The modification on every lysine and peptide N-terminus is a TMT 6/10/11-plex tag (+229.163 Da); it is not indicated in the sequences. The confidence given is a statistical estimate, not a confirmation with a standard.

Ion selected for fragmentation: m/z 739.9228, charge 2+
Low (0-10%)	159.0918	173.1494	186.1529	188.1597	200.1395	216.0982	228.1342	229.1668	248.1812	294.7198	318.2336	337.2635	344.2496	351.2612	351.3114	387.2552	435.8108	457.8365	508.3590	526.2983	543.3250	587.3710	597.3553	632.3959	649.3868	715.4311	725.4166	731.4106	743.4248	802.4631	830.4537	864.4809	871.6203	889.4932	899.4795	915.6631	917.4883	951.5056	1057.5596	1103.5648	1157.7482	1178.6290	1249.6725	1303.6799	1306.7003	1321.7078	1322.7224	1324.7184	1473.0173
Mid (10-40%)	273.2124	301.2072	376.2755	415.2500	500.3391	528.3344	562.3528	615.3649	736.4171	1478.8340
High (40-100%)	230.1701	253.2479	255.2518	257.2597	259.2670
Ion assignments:
mz,ion
376.2755,y1
562.3528,y2
649.3868,y3
736.4171,y4
864.4809,y5
951.5056,y6
1178.6290,y8
301.2072,b1
415.2500,b2
528.3344,b3
615.3649,b4
743.4248,b5
830.4537,b6
917.4883,b7
1103.5648,b8
597.3553,b4-H2O
725.4166,b5-H2O
899.4795,b7-H2O
273.2124,a1
387.2552,a2
500.3391,a3
587.3710,a4
715.4311,a5
802.4631,a6
889.4932,a7
731.4106,parent-NH3^2
1478.8340,parent
159.0918,Imm-W
230.1701,cleaved tag
Rank 1: ANLSQSSWK (prob. 99%)
Mods: only the fixed ones
Formula: C60[13C]8H109N15[15N]2O19
Share of listed intensity explained: 43%
Measured neutral mass: 1477.831 Da
Residues the ladder does not order: none

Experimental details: The sample analysed here came from Lathyrus oleraceus subsp. oleraceus. The sample: material: seed protein isolate. The proteins were cleaved with trypsin. MS used: Q Exactive.